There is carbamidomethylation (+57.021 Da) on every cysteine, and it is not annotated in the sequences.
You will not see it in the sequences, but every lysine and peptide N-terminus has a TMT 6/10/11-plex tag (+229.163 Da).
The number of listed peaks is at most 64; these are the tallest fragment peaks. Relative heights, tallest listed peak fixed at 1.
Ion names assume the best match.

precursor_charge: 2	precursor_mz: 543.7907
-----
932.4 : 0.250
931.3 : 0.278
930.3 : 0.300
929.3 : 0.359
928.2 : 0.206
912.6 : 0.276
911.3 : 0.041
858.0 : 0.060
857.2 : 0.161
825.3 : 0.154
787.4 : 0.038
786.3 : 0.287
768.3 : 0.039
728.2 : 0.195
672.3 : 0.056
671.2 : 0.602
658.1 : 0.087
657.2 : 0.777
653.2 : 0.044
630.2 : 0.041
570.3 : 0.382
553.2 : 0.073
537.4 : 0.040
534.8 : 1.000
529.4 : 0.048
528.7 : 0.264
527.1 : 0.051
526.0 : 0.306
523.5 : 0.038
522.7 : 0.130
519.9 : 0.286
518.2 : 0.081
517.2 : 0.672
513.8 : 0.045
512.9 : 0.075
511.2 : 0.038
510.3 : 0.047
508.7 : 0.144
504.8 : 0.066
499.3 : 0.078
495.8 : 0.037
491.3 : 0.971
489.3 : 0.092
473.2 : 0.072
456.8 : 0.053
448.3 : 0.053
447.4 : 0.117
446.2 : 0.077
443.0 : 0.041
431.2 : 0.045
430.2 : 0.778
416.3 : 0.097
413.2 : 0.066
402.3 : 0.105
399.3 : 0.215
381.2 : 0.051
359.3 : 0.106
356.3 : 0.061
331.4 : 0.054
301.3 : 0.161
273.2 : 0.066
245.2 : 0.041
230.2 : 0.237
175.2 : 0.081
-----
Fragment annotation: {"175.2": "y1", "416.3": "y4", "473.2": "y5", "570.3": "y6", "657.2": "y7", "786.3": "y8", "301.3": "b1", "430.2": "b2", "517.2": "b3", "671.2": "b5", "825.3": "b7", "912.6": "b8", "245.2": "y2-17", "553.2": "y6-17", "499.3": "b3-18", "653.2": "b5-18", "273.2": "a1", "402.3": "a2", "489.3": "a3", "534.8": "precursor-18^2+", "431.2": "b2 isotope", "518.2": "b3 isotope", "658.1": "y7 isotope", "672.3": "b5 isotope", "787.4": "y8 isotope"}
Proposed peptides: {"AESPGPGSR": 0.99}
Modifications: only the fixed ones; Chemical formula: C42[13C]4H76N13[15N]O16; Theoretical neutral mass: 1085.5668 Da; Precursor mass error: +0.0 ppm; Intensity explained: 52%; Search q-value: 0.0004; Protein: E3 ubiquitin-protein ligase MYCBP2 (Mycbp2, Q7TPH6); Residues: 2882-2890; Order not fixed by the main ion series: P6-G7

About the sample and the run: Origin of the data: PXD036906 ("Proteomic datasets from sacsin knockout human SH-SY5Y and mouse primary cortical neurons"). The sample material stems from Mus musculus. Proteins were digested with trypsin. Frag. method: CID. Fragment m/z values are accurate only to about 0.5.